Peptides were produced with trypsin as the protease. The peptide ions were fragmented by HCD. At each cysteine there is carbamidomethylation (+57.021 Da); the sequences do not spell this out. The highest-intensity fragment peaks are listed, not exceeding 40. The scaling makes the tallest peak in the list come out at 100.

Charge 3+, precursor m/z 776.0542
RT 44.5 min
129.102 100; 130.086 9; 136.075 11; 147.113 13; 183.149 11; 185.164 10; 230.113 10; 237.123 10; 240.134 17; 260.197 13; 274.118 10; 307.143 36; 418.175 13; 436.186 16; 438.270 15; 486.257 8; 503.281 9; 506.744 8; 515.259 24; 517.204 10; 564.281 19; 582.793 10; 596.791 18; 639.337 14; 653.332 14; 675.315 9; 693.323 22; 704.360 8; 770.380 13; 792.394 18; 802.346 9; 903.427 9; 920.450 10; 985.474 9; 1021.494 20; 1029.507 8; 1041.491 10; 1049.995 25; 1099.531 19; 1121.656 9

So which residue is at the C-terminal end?
Lysine, i.e. K.

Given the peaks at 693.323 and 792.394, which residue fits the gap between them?
For a gap of 99.071, the match is valine (V), with residue mass 99.068.

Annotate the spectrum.
m/z 129.102: y1-18
m/z 130.086: y1-17
m/z 136.075: Imm-Y
m/z 147.113: y1
m/z 230.113: int TQ
m/z 307.143: y2
m/z 418.175: y3-18
m/z 436.186: y3
m/z 486.257: int VEKE
m/z 506.744: b8-17(2+)
m/z 515.259: b8(2+)
m/z 564.281: y4
m/z 596.791: b9(2+)
m/z 653.332: b10(2+)
m/z 675.315: y5-18
m/z 693.323: y5
m/z 770.380: precursor-17(3+)
m/z 792.394: y6
m/z 903.427: y7-17
m/z 920.450: y7
m/z 985.474: y15(2+)
m/z 1021.494: y8
m/z 1029.507: b8
m/z 1041.491: y16-17(2+)
m/z 1049.995: y16(2+)
m/z 1099.531: y17(2+)

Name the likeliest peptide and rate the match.
KVENTRWDYLTQVEKECK
Estimated confidence: 99%
Other candidates: none close

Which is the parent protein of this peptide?
Calcyclin-binding protein (CACYBP, Q9HB71), residues 157 to 174.

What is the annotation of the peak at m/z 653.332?
You are looking at b10(2+) at m/z 653.332, which corresponds to the first 10 residues (KVENTRWDYL), charge 2+.